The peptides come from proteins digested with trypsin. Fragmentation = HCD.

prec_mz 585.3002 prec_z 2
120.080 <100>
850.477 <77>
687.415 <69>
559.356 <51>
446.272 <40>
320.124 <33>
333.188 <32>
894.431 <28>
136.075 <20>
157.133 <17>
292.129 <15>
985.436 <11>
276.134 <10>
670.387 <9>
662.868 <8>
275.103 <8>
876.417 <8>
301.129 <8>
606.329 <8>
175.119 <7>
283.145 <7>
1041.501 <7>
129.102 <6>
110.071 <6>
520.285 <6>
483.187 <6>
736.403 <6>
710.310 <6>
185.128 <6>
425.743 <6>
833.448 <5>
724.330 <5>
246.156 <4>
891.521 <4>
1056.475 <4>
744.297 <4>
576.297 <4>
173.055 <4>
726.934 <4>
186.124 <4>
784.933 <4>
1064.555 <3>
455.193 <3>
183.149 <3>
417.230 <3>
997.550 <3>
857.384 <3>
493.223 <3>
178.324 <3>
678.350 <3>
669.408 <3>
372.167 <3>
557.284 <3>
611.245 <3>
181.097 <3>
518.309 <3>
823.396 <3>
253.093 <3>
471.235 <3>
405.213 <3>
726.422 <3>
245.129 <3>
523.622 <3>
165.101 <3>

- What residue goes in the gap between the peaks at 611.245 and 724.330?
  Gap 113.085: leucine or isoleucine (L/I), residue mass 113.084.

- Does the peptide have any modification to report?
  Yes. Modification list: deamidation on N1.

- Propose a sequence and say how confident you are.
  N[+0.9840]GFYQLLSAR
ID confidence: 0.99

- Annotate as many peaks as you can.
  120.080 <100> F immonium
850.477 <77> y7
687.415 <69> y6
559.356 <51> y5
446.272 <40> y4
320.124 <33> b3
333.188 <32> y3
894.431 <28> unknown
136.075 <20> Y immonium
157.133 <17> unknown
292.129 <15> a3
985.436 <11> unknown
276.134 <10> unknown
670.387 <9> y6-NH3
662.868 <8> unknown
275.103 <8> unknown
876.417 <8> unknown
301.129 <8> unknown
606.329 <8> unknown
175.119 <7> y1
283.145 <7> unknown
1041.501 <7> unknown
129.102 <6> unknown
110.071 <6> unknown
520.285 <6> unknown
483.187 <6> b4
736.403 <6> unknown
710.310 <6> unknown
185.128 <6> unknown
425.743 <6> y7++
833.448 <5> y7-NH3
724.330 <5> b6
246.156 <4> y2
891.521 <4> unknown
1056.475 <4> unknown
744.297 <4> unknown
576.297 <4> p-H2O++
173.055 <4> b2
726.934 <4> unknown
186.124 <4> unknown
784.933 <4> unknown
1064.555 <3> unknown
455.193 <3> a4
183.149 <3> unknown
417.230 <3> y7-NH3++
997.550 <3> y8
857.384 <3> unknown
493.223 <3> unknown
178.324 <3> unknown
678.350 <3> unknown
669.408 <3> y6-H2O
372.167 <3> unknown
557.284 <3> unknown
611.245 <3> b5
181.097 <3> unknown
518.309 <3> unknown
823.396 <3> unknown
253.093 <3> unknown
471.235 <3> unknown
405.213 <3> int. YQL
726.422 <3> unknown
245.129 <3> unknown
523.622 <3> unknown
165.101 <3> unknown

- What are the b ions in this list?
  b2, b3, b4, b5 and b6.

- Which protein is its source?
  leucine--tRNA ligase (Rt10032_c11g4397, A0A511KJ46, Rhodotorula toruloides), residues 869 to 878 (not unique: other genes encoding it, 2).

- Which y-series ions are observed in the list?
  y1, y2, y3, y4, y5, y6, y7 and y8.

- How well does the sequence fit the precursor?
  That is an error of -1.6 ppm, since the calculated m/z is 585.3011.